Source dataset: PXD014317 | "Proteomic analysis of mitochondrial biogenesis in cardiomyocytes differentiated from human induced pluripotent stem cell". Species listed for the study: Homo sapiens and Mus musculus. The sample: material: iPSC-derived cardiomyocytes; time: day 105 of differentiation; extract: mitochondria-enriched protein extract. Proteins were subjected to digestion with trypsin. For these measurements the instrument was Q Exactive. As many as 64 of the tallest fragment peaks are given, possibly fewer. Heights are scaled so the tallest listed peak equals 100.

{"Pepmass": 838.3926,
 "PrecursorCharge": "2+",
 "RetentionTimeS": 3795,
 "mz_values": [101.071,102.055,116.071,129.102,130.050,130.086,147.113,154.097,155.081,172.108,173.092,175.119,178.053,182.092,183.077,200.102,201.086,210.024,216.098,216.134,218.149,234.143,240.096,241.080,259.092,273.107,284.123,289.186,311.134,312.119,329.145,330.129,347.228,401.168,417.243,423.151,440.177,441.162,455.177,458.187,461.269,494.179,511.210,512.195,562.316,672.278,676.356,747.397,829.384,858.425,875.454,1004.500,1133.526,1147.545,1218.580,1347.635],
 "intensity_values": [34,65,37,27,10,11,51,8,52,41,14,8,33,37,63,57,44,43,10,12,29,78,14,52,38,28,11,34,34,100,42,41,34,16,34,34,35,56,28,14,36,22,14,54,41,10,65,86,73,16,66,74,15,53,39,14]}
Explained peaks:
312.119  b(3)-NH3
234.143  y(2)
829.384  p-H2O 2+
102.055  immonium E
183.077  b(2)-NH3
200.102  b(2)
441.162  b(4)-NH3
512.195  b(5)-NH3
1147.545  y(10)
241.080  int. EE-H2O
147.113  y(1)
201.086  int. AE
329.145  b(3)
172.108  a(2)
330.129  int. AEE
1218.580  y(11)
259.092  int. EE
182.092  b(2)-H2O
461.269  y(4)
440.177  b(4)-H2O
101.071  a(1)
311.134  b(3)-H2O
347.228  y(3)
129.102  y(1)-H2O
401.168  int. AEEA
511.210  b(5)-H2O
1347.635  y(12)
458.187  b(4)
173.092  int. AE-CO
216.134  y(2)-H2O
130.086  y(1)-NH3
216.098  int. QS
Sequence: QAEEAEEQSNVNLSK, probability 0.99
PTMs: none
Precursor mass error: +0.6 ppm
Species: Homo sapiens
Order taken from the database: Q1-A2, E6-V11